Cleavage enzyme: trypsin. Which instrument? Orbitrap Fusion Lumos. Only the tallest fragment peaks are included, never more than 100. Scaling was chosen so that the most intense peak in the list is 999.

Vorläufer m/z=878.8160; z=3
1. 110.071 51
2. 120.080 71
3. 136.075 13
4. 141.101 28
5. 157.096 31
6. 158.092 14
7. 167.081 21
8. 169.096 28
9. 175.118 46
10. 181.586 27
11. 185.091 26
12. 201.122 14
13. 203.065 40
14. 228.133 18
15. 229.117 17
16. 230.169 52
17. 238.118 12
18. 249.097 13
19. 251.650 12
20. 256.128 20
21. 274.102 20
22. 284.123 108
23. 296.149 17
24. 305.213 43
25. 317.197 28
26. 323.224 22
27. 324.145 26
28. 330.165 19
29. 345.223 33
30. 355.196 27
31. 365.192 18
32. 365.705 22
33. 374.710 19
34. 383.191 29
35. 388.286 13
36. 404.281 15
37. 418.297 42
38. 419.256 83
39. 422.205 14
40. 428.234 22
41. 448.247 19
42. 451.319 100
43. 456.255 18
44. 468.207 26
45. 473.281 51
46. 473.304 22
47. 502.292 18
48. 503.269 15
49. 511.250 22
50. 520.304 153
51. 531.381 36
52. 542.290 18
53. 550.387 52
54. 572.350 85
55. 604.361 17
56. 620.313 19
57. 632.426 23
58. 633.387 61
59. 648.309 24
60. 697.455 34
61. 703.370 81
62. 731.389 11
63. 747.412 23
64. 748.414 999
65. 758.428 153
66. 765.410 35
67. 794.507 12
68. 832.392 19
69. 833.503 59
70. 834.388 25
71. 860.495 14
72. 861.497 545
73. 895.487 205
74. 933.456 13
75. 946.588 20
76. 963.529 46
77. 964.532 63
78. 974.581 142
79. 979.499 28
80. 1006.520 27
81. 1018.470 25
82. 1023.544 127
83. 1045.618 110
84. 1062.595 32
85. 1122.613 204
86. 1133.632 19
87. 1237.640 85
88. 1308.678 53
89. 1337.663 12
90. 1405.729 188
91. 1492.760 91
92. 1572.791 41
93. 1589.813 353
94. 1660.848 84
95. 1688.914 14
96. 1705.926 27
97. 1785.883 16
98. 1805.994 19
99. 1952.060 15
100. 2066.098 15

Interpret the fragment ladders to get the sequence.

The precursor's neutral mass is 2633.426 Da, given m/z 878.8160 and charge 3+.

y series (read from the C-terminus; start 19.018, water plus a proton):
y1 175.118: +156.100 = R
y3 345.223: +170.105 = maybe A + V, or G + L/I; order not shown
y4 473.281: +128.058 = Q
y5 572.350: +99.069 = V
y6 758.428: +186.078 = W
y7 895.487: +137.059 = H
y8 1023.544: +128.057 = Q
y9 1122.613: +99.069 = V
y10 1237.640: +115.027 = D
y11 1308.678: +71.038 = A
y12 1405.729: +97.051 = P
y13 1492.760: +87.031 = S
y14 1589.813: +97.053 = P
y15 1660.848: +71.035 = A
From the last y ion to the whole peptide (MH+): 973.59 = a gap that this step does not resolve

From the N-terminus, the b series, with one proton (1.007) as its origin:
b1 419.256: +418.249 = N with the terminal +304.21
b2 520.304: +101.048 = T
b3 633.387: +113.083 = L/I
b4 748.414: +115.027 = D
b5 861.497: +113.083 = L/I
b6 974.581: +113.084 = L/I
b7 1045.618: +71.037 = A

That gives (tmtpro)-NTLDLLAPSPADVQHWVQ[gap 170.105]R; these steps do not settle the rest. L is written for L/I.

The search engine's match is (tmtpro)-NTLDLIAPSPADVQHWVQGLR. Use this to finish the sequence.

170.105 = GL (calculated 170.106)
The peptide's calculated mass is 2633.425 Da.

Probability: 0.99
Interpreted peaks: y(1)+ +R (175.12); y(3)+ +GL (345.22); y(4)+ +Q (473.28); y(5)+ +V (572.35); y(6)+ +W (758.43); y(7)+ +H (895.49); y(7)++ (448.25); y(8)+ +Q (1023.54); y(9)+ +V (1122.61); y(10)+ +D (1237.64); y(11)+ +A (1308.68); y(12)+ +P (1405.73); y(12)++ (703.37); y(13)+ +S (1492.76); y(14)+ +P (1589.81); y(15)+ +A (1660.85); b(1)+ +(tmtpro)-N (419.26); b(2)+ +T (520.30); b(3)+ +L (633.39); b(4)+ +D (748.41); b(5)+ +L (861.50); b(6)+ +I (974.58); b(7)+ +A (1045.62); y(1)-NH3+ (158.09); y(4)-NH3+ (456.26); y(8)-NH3+ (1006.52); y(14)-NH3+ (1572.79); b(2)-H2O+ (502.29); b(4)-NH3+ (731.39); a(5)+ (833.50); a(6)+ (946.59); internal-AP-CO (141.10); internal-PS-CO (157.10); internal-PS-H2O (167.08); internal-AP (169.10); internal-PS (185.09); internal-LD-CO (201.12); internal-VQ (228.13); internal-LD (229.12); internal-APS-H2O (238.12); internal-APS (256.13); internal-PAD (284.12); internal-HW-CO (296.15); internal-HW (324.15); internal-TLD (330.17); internal-VQH (365.19); internal-PADV (383.19); internal-PSPAD (468.21); internal-PADVQ (511.25); internal-PADVQH (648.31); imm H (110.07); tag ion (305.21)